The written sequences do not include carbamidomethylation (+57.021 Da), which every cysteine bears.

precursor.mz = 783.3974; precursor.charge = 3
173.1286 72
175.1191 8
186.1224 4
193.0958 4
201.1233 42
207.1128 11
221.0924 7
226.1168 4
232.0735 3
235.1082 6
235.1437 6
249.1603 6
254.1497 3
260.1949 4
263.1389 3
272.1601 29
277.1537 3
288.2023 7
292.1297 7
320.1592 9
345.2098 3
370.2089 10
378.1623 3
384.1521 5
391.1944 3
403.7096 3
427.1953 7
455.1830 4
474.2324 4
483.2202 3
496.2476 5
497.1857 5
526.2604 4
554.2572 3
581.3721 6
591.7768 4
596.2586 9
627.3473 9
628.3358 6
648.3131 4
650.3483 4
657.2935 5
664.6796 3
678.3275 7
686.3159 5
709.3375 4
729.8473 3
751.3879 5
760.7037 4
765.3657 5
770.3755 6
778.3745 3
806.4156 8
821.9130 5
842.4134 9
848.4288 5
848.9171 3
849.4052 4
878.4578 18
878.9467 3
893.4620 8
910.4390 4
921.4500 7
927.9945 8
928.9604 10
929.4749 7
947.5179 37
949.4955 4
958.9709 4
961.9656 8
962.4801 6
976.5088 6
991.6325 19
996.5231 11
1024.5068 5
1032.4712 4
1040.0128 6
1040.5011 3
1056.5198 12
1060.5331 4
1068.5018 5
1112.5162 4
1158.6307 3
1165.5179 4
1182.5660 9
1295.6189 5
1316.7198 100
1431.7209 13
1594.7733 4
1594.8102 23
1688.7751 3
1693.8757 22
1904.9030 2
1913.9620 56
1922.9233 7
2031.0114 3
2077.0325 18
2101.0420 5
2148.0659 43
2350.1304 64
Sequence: SIAYGYVYDPSGKPVTNEFIK
How sure: 99%
Modified residues: none
Molecular formula: C110H162N24O33
Calculated mass: 2347.1736 Da
Error: -1.4 ppm
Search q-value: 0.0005
Residues the ladder does not order: S1-I2, G5-Y6, Y8-D9, P10-K13, P14-V15, N17-F19, I20-K21
Peak labels:
173.1286  a2
186.1224  int GK
193.0958  int YG-CO
201.1233  b2
207.1128  int AY-CO
221.0924  int YG
235.1082  int AY
235.1437  int YV-CO
254.1497  b3-H2O
260.1949  y2
263.1389  int YV
272.1601  b3
292.1297  int AYG
320.1592  int GYV
370.2089  int PSGK
378.1623  int VYD
384.1521  int YGY
474.2324  b5-H2O
483.2202  int YGYV
650.3483  y5
751.3879  y6
947.5179  y8
1032.4712  b9
1316.7198  y12
1594.8102  y14
1693.8757  y15
1913.9620  y17
2077.0325  y18
2148.0659  y19

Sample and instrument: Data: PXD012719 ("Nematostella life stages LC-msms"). Source species: Nematostella vectensis. Enzymatic digestion was performed using trypsin. The mass spectrometer used for acquisition was Q Exactive. Note that fragments of known charge are reported as if singly charged.